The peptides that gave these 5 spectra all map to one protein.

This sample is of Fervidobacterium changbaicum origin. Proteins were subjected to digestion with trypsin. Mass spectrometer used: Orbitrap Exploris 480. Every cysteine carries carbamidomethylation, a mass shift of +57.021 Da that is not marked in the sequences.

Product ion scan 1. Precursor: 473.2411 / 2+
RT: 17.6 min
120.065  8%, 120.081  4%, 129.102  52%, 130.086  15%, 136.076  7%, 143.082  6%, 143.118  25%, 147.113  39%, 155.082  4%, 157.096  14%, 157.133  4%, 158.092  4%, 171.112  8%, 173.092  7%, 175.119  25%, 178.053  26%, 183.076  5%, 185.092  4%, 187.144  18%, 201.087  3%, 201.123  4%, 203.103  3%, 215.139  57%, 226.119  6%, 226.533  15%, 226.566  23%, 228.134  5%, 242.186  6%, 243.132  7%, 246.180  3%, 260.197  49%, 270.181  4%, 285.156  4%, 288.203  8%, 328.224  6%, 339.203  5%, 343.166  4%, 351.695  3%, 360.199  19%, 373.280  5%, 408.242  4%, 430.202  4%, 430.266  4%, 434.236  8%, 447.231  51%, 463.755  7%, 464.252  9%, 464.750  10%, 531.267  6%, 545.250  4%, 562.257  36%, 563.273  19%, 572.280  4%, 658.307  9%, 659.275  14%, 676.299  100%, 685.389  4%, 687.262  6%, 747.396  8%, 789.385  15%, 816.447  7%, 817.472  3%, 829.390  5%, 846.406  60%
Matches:
- VGINDSGGAR | 0.99
Annotated peaks: 129.102 = a2, 143.118 = int(GI-CO), 157.096 = b2, 158.092 = y1-NH3, 171.112 = int(GI), 175.119 = y1, 228.134 = int(IN), 242.186 = a3, 270.181 = b3, 285.156 = int(GIN), 360.199 = y4, 430.202 = y5-NH3, 447.231 = y5, 562.257 = y6, 659.275 = y7-NH3, 676.299 = y7, 789.385 = y8, 846.406 = y9

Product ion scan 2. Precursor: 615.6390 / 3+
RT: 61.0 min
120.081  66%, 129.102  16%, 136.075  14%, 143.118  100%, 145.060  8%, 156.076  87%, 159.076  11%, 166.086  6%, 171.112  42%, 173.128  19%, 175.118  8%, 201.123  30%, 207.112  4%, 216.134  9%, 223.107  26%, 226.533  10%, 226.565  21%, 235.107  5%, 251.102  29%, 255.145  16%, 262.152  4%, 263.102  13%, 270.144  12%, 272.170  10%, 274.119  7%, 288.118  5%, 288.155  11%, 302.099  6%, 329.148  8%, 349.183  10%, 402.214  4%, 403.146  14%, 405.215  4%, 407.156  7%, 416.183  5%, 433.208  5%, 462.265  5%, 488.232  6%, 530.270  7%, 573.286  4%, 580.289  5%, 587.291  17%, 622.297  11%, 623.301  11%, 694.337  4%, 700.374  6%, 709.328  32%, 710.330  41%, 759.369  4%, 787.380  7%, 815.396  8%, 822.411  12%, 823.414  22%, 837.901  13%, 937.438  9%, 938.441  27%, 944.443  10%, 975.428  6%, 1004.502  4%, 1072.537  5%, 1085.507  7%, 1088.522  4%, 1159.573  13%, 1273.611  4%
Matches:
- AVTGEDISKEDLGGAFVH | 0.99
Annotated peaks: 120.081 = immonium F, 143.118 = a2, 156.076 = y1, 159.076 = int(TG), 171.112 = b2, 173.128 = int(VT-CO), 201.123 = int(VT), 216.134 = int(SK), 255.145 = y2, 288.118 = int(TGE), 302.099 = int(GED), 402.214 = y3, 403.146 = int(TGED), 530.270 = y5, 580.289 = y11 2+, 587.291 = y6, 694.337 = y13 2+, 700.374 = y7, 787.380 = y15 2+, 815.396 = y8, 837.901 = y16 2+, 944.443 = y9, 1072.537 = y10, 1159.573 = y11

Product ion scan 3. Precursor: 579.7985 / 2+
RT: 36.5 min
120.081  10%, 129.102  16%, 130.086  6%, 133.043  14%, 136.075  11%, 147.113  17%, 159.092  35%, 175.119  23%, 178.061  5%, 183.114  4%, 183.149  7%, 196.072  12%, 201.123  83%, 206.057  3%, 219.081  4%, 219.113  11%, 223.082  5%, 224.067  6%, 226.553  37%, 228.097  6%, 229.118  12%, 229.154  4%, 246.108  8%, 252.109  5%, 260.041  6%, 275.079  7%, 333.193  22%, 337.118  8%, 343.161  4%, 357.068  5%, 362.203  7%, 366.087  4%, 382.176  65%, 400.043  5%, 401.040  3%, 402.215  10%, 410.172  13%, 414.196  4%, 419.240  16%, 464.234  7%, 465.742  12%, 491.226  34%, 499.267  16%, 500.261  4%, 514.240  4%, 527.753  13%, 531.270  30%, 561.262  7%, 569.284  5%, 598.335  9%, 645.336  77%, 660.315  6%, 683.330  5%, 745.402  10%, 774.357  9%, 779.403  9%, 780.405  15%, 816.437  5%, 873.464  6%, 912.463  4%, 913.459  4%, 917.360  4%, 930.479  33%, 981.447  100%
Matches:
- DLGGAFVHNTK | 0.99
Annotated peaks: 120.081 = immonium F, 129.102 = y1-H2O, 130.086 = y1-NH3, 147.113 = y1, 201.123 = a2, 229.118 = b2, 343.161 = b4, 362.203 = y3, 414.196 = b5, 465.742 = y9 2+, 499.267 = y4, 561.262 = b6, 598.335 = y5, 745.402 = y6, 816.437 = y7, 873.464 = y8, 912.463 = y9-H2O, 913.459 = y9-NH3, 930.479 = y9

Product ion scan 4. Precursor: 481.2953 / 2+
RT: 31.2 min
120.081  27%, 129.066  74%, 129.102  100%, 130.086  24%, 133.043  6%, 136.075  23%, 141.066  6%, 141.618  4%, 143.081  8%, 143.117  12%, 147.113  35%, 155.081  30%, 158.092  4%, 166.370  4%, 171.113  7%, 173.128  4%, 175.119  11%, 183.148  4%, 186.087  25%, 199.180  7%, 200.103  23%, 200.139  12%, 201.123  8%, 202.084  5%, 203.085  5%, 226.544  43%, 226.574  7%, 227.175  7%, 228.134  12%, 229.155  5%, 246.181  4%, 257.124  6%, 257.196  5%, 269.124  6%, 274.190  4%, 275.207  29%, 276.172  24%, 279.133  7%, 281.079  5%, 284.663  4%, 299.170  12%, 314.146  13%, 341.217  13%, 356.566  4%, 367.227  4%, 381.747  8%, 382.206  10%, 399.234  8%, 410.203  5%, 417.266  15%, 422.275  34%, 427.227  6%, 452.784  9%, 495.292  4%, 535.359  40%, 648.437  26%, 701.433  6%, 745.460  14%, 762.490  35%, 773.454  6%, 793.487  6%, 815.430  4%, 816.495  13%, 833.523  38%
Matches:
- GAANIIFKK | 0.99
Annotated peaks: 120.081 = immonium F, 129.066 = b2, 129.102 = y1-H2O, 130.086 = y1-NH3, 143.081 = int(AA), 147.113 = y1, 158.092 = int(AN-CO), 186.087 = int(AN), 199.180 = int(II-CO), 200.103 = b3, 200.139 = int(NI-CO), 227.175 = int(II), 228.134 = int(NI), 257.124 = int(AAN), 257.196 = y2-H2O, 275.207 = y2, 276.172 = int(FK), 299.170 = int(ANI), 314.146 = b4, 341.217 = int(NII), 381.747 = y6 2+, 399.234 = b8-H2O 2+, 410.203 = b5-NH3, 417.266 = y7 2+, 422.275 = y3, 427.227 = b5, 452.784 = y8 2+, 535.359 = y4, 648.437 = y5, 745.460 = y6-NH3, 762.490 = y6, 816.495 = y7-NH3, 833.523 = y7

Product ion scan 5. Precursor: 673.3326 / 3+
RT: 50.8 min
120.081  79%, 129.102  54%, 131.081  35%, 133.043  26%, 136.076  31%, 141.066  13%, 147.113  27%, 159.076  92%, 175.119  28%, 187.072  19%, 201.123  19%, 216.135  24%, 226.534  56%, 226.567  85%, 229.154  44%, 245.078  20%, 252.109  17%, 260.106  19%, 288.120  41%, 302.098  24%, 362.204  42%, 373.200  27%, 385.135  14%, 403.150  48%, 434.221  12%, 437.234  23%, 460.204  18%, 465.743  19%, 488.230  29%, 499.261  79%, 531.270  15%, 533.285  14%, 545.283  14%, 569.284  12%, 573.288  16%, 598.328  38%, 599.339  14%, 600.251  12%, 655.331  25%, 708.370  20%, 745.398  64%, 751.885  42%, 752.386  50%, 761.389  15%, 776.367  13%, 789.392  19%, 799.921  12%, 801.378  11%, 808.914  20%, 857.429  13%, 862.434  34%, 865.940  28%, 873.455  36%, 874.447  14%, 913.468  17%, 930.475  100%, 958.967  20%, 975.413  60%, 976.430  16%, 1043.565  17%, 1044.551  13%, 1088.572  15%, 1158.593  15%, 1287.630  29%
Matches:
- TGEDISKEDLGGAFVHNTK | 0.99
Annotated peaks: 120.081 = immonium F, 129.102 = y1-H2O, 131.081 = a2, 141.066 = b2-H2O, 147.113 = y1, 159.076 = b2, 187.072 = int(GE), 201.123 = int(IS), 216.135 = int(SK), 245.078 = int(ED), 252.109 = int(HN), 288.120 = b3, 302.098 = int(GED), 362.204 = y3, 373.200 = y6 2+, 385.135 = b4-H2O, 403.150 = b4, 437.234 = y8 2+, 460.204 = int(SKED), 465.743 = y9 2+, 499.261 = y4, 598.328 = y5, 708.370 = y13 2+, 745.398 = y6, 751.885 = y14 2+, 752.386 = y14 2+ isotope, 799.921 = y15-NH3 2+, 857.429 = y16-NH3 2+, 865.940 = y16 2+, 873.455 = y8, 913.468 = y9-NH3, 930.475 = y9, 958.967 = y18 2+, 975.413 = b9, 1043.565 = y10, 1158.593 = y11, 1287.630 = y12

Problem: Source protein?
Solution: Methylmalonyl-CoA carboxyltransferase (CBS1_05640, A0AAE5XBQ1).

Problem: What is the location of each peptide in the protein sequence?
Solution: VGINDSGGAR (125-134), AVTGEDISKEDLGGAFVH (202-219), TGEDISKEDLGGAFVHNTK (204-222), DLGGAFVHNTK (212-222), GAANIIFKK (434-442).

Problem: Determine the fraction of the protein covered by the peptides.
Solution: The coverage comes to 40 of 514 residues, or 8%.